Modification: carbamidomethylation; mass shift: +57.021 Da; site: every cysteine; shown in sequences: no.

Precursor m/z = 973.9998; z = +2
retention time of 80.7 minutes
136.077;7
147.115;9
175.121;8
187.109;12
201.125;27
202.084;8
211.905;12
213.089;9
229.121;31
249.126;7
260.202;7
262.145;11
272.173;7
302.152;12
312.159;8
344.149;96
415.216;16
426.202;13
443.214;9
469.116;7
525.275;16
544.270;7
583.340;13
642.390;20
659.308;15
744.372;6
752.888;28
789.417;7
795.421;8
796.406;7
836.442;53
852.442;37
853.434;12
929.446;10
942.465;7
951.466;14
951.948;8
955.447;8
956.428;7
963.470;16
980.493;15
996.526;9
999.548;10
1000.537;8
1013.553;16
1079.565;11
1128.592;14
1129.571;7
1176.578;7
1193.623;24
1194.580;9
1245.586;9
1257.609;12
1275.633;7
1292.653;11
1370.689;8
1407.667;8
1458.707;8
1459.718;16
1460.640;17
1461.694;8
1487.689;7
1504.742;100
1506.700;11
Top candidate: DIDVPDVNVQGPDWHLK (confidence 0.99)
Mods: none
Molecular formula: C87H131N23O28
Error: +16.3 ppm
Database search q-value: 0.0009
Observed mass: 1945.985 Da
Peptide ends: one end was not made by the enzyme
Residues the ladder does not order: D1-I2, P5-D6, P12-D13, W14-H15
Peak annotations: 1504.74 [y(13)], 344.15 [b(3)], 852.44 [y(7)], 229.12 [b(2)], 752.89 [y(13)^2], 201.13 [a(2)], 1193.62 [y(10)], 963.47 [y(8)-NH3], 525.28 [int PDVNV], 980.49 [y(8)], 583.34 [y(4)], 426.20 [int PDVN], 1079.57 [y(9)], 1292.65 [y(11)], 147.12 [y(1)], 213.09 [int PD], 443.21 [b(4)], 795.42 [y(6)], 312.16 [int DVP], 1275.63 [y(11)-NH3], 1176.58 [y(10)-NH3], 260.20 [y(2)], 744.37 [y(13)-NH3^2]

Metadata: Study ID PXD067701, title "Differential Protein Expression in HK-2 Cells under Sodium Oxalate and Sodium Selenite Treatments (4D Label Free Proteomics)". In terms of species, the sample is from Homo sapiens. Human proximal tubular HK-2 cells were exposed to sodium oxalate (with sodium selenite also studied) to investigate oxalate-induced injury and ferroptosis by label-free proteomics. These runs hold untreated HK-2 cells and sodium oxalate-treated cells, three replicates each. Protease: trypsin. How were the spectra acquired? On Q Exactive, using HCD.